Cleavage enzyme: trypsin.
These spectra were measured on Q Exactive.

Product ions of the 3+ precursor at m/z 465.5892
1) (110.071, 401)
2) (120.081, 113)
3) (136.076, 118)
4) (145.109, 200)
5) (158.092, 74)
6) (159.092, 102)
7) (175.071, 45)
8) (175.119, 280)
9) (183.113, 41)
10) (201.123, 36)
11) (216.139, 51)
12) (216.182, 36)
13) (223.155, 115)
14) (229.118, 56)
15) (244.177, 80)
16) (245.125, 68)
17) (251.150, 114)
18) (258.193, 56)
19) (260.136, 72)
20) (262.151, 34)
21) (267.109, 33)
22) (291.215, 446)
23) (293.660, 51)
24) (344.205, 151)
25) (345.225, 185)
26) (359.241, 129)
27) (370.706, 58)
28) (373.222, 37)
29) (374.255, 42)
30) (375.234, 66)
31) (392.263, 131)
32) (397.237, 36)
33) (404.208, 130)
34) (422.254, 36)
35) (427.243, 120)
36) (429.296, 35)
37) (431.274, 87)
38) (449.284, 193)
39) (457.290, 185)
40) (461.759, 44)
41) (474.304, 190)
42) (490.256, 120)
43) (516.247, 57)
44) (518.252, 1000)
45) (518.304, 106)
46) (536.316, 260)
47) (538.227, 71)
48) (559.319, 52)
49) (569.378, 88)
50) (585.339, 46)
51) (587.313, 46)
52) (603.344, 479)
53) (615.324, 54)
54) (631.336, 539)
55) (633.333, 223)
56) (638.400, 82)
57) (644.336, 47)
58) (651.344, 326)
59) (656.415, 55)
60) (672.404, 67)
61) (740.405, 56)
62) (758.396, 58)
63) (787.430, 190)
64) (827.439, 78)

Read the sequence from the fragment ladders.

Precursor neutral mass is 1393.746 Da (m/z 465.5892, charge state 3+).

Here is the y series, read from the C-terminus and starting from water plus a proton (19.018):
y1 291.215: +272.197 = K(+144.10)
y2 392.263: +101.048 = T
y3 449.284: +57.021 = G
y4 536.316: +87.032 = S
y5 651.344: +115.028 = D
Remaining mass between the last y ion and MH+: 743.41 = a gap (residues unknown)

b series, N-terminal residue first, counted from a proton (1.007):
b1 244.177: +243.170 = V with the terminal +144.10
b2 404.208: +160.031 = C(+57.02)
b3 518.252: +114.044 = N
b4 631.336: +113.084 = L/I

Given the precursor mass, the b ion at 631.336 and the y ion at 651.344 break bonds that are 113.08 apart: L/I

This spectrum was matched to (itraq4)-VC(cam)NLIDSGTK(itraq4), which has a computed mass of 1393.748 Da. The ladders do not distinguish L from I.

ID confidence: 99%
Fragment matches: 145.11 intact tag, 201.12 ID-CO internal, 216.14 y3-H2O++, 216.18 a1, 229.12 ID internal, 244.18 b1, 291.22 y1, 374.26 y2-H2O, 375.23 y2-NH3, 392.26 y2, 404.21 b2, 431.27 y3-H2O, 449.28 y3, 490.26 a3, 518.25 b3, 518.30 y4-H2O, 536.32 y4, 603.34 a4, 631.34 b4, 633.33 y5-H2O, 651.34 y5